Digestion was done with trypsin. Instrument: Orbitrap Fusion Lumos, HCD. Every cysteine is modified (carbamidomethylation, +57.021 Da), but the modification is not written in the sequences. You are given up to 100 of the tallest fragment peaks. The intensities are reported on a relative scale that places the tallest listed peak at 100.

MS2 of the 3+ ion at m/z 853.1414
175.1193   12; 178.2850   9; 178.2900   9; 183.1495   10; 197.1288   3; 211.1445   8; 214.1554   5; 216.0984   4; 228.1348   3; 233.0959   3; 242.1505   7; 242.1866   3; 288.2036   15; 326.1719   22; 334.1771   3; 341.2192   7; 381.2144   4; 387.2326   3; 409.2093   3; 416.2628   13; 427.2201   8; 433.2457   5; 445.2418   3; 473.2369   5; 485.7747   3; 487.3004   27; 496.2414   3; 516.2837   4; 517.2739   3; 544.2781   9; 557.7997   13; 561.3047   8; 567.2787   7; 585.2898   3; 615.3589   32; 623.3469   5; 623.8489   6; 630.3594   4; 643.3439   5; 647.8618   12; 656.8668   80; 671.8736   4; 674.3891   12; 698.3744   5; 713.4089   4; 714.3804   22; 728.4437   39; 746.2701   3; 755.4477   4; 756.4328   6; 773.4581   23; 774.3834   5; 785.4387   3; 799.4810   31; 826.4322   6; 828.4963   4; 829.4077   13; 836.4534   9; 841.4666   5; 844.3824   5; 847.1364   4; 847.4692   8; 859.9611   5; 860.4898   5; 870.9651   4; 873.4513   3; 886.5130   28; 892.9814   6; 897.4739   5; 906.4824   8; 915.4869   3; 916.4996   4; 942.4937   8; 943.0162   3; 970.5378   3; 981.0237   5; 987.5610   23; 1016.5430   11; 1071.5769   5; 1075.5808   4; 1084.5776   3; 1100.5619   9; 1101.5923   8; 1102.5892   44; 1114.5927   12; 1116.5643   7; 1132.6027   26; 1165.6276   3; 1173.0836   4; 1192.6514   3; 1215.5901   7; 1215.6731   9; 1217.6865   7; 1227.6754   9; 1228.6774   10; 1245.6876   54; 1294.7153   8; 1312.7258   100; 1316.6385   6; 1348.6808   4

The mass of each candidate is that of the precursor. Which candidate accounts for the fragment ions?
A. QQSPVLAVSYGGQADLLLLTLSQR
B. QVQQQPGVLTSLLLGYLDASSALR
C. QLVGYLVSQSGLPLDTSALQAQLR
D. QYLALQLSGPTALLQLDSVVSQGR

The peptide is QLVGYLVSQSGLPLDTSALQAQLR (C).

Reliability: 99%
Explained peaks:
175.1193,y1
183.1495,LP-CO internal
211.1445,LP internal
214.1554,a2
216.0984,SQ internal
242.1505,b2
288.2036,y2
326.1719,PLD internal
334.1771,GYL internal
341.2192,b3
381.2144,b4-NH3
416.2628,y3
427.2201,PLDT internal
433.2457,LVGY internal
485.7747,y9-NH3 2+
487.3004,y4
544.2781,b5-NH3
561.3047,b5
585.2898,PLDTSA internal
615.3589,y5
647.8618,y12-H2O 2+
656.8668,y12 2+
674.3891,b6
713.4089,y13 2+
728.4437,y6
755.4477,b7-H2O
756.4328,b7-NH3
773.4581,b7
785.4387,y15 2+
799.4810,y7
847.1364,precursor-H2O 3+
847.4692,precursor-NH3 3+
860.4898,b8
886.5130,y8
892.9814,y17 2+
970.5378,b9-H2O
987.5610,y9
1071.5769,y20-H2O 2+
1075.5808,b10
1084.5776,y10-H2O
1102.5892,y10
1114.5927,b11-H2O
1132.6027,b11
1215.6731,y11
1217.6865,a12
1227.6754,b12-H2O
1228.6774,b12-H2O 13C
1245.6876,b12
1294.7153,y12-H2O
1312.7258,y12